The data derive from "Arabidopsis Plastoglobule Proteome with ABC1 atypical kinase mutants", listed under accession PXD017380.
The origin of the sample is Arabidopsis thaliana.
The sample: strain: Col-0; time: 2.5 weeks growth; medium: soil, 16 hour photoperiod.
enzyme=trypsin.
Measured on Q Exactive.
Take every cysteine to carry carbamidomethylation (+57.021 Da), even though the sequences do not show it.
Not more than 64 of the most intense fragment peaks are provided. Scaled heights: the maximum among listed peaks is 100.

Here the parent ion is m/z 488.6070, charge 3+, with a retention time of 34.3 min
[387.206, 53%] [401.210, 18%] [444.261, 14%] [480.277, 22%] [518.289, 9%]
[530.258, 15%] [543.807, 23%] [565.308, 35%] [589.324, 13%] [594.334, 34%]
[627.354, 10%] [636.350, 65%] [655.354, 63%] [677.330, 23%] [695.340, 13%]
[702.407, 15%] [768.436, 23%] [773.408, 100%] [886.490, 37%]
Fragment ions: y5 (565.308), y6 (636.350), y7 (773.408), y7++ (387.206), y8 (886.490), y10++ (543.807), y11++ (594.334)
ID: IYTSLIHAYAVGR [99%]
PTMs: none
Mass error: +4.0 ppm
Backbone bonds with an ion: 6 of 12
Neutral mass: 1462.799 Da
Order not fixed by the main ion series: I1-Y2, S4-L5, Y9-R13